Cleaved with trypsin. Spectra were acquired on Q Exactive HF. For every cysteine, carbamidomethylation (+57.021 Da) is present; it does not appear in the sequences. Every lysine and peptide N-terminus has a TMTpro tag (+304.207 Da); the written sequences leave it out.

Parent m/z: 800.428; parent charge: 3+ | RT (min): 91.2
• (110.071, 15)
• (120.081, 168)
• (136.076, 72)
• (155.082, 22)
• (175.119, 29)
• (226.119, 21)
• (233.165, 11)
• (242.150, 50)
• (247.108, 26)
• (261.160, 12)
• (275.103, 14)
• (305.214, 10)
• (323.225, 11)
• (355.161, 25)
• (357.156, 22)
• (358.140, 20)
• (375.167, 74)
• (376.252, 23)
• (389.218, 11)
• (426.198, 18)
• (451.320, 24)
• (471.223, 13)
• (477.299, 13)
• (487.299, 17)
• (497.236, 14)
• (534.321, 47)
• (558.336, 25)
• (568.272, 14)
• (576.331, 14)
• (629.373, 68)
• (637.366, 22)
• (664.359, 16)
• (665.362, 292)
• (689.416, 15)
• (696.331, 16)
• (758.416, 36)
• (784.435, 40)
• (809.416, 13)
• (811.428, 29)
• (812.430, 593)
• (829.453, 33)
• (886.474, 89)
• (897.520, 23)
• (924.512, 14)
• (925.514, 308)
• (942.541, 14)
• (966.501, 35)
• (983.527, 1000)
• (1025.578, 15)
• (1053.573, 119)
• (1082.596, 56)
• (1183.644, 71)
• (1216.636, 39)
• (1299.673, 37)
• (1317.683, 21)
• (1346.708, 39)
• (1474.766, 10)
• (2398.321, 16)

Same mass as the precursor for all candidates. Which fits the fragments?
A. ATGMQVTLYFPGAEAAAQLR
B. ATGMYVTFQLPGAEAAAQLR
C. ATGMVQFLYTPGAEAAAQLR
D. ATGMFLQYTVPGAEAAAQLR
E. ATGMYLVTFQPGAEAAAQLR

ATGMFLQYTVPGAEAAAQLR (D).

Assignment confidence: very high
Ions assigned: imm F = 120.08 | imm Y = 136.08 | int PG = 155.08 | y1 = 175.12 | int PGA = 226.12 | int FL-CO = 233.17 | int LQ = 242.15 | int FL = 261.16 | intact tag = 305.21 | int PGAE = 355.16 | b1 = 376.25 | int FLQ = 389.22 | int PGAEA = 426.20 | b2 = 477.30 | y4 = 487.30 | int PGAEAA = 497.24 | b3 = 534.32 | y5 = 558.34 | y6 = 629.37 | a4 = 637.37 | b4 = 665.36 | y7 = 758.42 | a5 = 784.44 | b5 = 812.43 | y8 = 829.45 | y9 = 886.47 | a6 = 897.52 | b6 = 925.51 | y10-NH3 = 966.50 | y10 = 983.53 | a7 = 1025.58 | b7 = 1053.57 | y11 = 1082.60 | y12 = 1183.64 | b8 = 1216.64 | b9-H2O = 1299.67 | b9 = 1317.68 | y13 = 1346.71 | y14 = 1474.77